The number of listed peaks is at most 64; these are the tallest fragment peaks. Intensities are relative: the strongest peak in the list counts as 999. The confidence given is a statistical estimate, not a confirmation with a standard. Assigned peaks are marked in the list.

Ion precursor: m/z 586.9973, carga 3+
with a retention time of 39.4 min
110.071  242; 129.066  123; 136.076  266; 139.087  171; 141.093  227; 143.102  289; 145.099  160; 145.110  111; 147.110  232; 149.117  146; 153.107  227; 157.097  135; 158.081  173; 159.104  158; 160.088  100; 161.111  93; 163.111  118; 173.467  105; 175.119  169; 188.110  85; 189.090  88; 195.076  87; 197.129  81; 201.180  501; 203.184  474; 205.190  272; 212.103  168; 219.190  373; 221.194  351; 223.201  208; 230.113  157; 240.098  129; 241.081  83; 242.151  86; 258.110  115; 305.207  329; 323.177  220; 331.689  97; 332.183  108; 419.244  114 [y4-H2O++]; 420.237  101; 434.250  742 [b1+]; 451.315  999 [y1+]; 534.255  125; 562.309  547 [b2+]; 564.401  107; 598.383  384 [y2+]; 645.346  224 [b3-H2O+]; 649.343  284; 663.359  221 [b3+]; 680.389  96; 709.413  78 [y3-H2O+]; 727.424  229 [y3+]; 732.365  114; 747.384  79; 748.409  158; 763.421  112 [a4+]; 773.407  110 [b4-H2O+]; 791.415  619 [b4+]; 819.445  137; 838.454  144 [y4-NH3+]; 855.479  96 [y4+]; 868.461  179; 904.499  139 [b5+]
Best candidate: (itraq8)-EQTQIQEFK(itraq8)
Certainty: 0.99
Mods: an iTRAQ 8-plex tag on the N-terminus and an iTRAQ 8-plex tag on K9
Chemical formula: C64[13C]14H127N19[15N]2O24
Calculated monoisotopic mass: 1757.9773 Da
Precursor mass error: -4.1 ppm
Backbone bonds with an ion: 8 of 8
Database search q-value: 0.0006

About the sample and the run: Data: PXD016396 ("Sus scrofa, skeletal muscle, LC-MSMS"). The sample under study is from Sus scrofa domesticus. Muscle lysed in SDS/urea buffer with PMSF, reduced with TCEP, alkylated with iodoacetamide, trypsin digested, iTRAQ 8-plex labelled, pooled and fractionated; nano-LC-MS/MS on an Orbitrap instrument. Sample conditions: run type: fraction series; strain: Duroc x Landrace x Large White crossbred; material: longissimus dorsi skeletal muscle; multiplexed diets: control (1.31% lysine), lysine deficiency (0.83% lysine), lysine rescue, pooled reference; fraction: 8. Protease used: trypsin. Fragmentation by HCD; spectra measured on Orbitrap Fusion.